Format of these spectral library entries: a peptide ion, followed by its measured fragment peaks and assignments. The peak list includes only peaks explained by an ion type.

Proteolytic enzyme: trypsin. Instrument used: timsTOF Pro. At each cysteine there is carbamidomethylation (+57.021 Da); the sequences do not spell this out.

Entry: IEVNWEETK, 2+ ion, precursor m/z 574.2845
215.135	14	a2
243.131	12	b2
359.186	9	y3-H2O
377.200	17	y3
412.160	6	NWE-H2O internal
430.169	12	NWE internal
488.235	11	y4-H2O
506.242	29	y4
509.231	9	y8-NH3^2
529.236	12	EVNW internal
559.216	13	NWEE internal
675.307	9	y5-NH3
692.328	36	y5
789.346	19	y6-NH3
806.367	92	y6
905.432	100	y7
1016.456	10	y8-H2O
1034.485	40	y8
Confidence: almost certain, 99%